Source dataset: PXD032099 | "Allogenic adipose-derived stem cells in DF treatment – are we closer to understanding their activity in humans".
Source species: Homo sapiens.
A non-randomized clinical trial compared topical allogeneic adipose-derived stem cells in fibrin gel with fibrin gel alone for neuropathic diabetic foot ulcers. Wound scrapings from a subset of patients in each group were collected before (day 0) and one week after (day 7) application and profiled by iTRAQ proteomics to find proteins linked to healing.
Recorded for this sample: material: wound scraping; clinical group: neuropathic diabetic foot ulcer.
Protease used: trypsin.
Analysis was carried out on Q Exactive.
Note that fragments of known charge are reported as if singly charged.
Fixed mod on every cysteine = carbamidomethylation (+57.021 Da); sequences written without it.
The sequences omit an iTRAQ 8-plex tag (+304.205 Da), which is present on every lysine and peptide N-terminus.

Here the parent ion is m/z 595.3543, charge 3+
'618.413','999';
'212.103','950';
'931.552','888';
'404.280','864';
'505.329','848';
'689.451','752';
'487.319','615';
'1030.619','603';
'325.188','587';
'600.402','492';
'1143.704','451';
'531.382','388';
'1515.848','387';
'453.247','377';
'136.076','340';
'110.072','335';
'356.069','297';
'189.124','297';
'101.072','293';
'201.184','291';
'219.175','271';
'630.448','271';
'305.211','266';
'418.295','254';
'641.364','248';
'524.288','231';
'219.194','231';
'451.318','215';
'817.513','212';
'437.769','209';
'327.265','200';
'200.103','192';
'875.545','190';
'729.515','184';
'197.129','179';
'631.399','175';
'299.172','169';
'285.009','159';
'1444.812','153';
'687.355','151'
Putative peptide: VTIAQGGVLPNIQAV
Est. probability: 99%
Modifications: only the fixed ones
Error: -5.6 ppm
Share of listed intensity explained: 66%
Bonds covered: 9 of 14
Residues whose order the peaks leave open: P10-Q13, A14-V15
Fragment ions: imm(Q) at 101.072, y2 at 189.124, internal AQ at 200.103, internal PN at 212.103, y3-H2O at 299.172, intact tag at 305.211, internal LPN at 325.188, b1 at 404.280, internal PNIQ at 453.247, b2-H2O at 487.319, b2 at 505.329, b3-H2O at 600.402, b3 at 618.413, y6 at 641.364, b4 at 689.451, b5 at 817.513, b7 at 931.552, b8 at 1030.619, b9 at 1143.704